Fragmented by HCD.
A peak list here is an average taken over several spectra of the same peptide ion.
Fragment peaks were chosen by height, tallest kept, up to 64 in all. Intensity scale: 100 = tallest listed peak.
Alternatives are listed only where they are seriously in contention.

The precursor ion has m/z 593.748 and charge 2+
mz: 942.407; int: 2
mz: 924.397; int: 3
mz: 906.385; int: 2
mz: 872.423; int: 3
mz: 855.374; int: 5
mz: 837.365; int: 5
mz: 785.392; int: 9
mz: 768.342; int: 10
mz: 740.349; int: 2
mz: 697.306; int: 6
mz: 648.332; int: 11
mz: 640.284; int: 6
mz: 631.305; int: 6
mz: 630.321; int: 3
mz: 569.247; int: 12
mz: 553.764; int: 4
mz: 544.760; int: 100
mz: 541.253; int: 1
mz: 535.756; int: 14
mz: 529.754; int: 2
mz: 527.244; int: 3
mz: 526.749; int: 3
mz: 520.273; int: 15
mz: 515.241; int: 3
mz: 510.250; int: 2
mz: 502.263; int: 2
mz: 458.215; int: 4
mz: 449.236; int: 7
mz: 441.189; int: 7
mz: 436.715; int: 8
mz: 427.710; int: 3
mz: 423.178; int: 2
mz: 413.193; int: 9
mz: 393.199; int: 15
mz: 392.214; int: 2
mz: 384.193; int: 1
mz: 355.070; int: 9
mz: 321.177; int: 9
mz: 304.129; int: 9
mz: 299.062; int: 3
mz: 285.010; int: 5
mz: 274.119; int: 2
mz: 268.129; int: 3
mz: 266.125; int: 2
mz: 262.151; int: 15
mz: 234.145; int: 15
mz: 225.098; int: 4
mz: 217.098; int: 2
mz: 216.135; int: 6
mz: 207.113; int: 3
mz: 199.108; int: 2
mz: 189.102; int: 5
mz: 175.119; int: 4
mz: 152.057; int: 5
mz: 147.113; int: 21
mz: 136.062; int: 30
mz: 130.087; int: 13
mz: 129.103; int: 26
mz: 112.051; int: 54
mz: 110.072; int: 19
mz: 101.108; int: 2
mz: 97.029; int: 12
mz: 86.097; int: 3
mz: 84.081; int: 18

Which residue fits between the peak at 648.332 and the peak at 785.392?
Gap of 137.060 observed, consistent with residue mass 137.059 for histidine (H).

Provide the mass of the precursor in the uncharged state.
M = (m/z − 1.00728) × 2 = 1185.481 Da.

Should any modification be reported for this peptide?
Yes. To report: phosphorylation on S1.

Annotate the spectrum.
ion	m/z
y1	147.11
y2	234.15
y3	321.18
y4	392.21
y5	449.24
y6	520.27
y7	648.33
y8	785.39
y8++	393.20
y9	872.42
y9++	436.72
y10++	510.25
y1-H2O	129.10
y1-NH3	130.09
y2-H2O	216.14
y6-H2O	502.26
y7-H2O	630.32
y7-NH3	631.31
y8-H2O++	384.19
y9-H2O++	427.71
b2-H3PO4	217.10
b3-H3PO4	304.13
b4-H3PO4	441.19
b5-H3PO4	569.25
b6-H3PO4	640.28
b7-H3PO4	697.31
b8-H3PO4	768.34
b9-H3PO4	855.37
b10-H3PO4	942.41
p-H3PO4++	544.76
int. SH	225.10
int. HQ	266.13
imm(K-NH3)	84.08
imm(K)	101.11
imm(H)	110.07

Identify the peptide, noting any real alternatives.
S(+79.97)FSHQAGASSK
Confidence: confident, 98%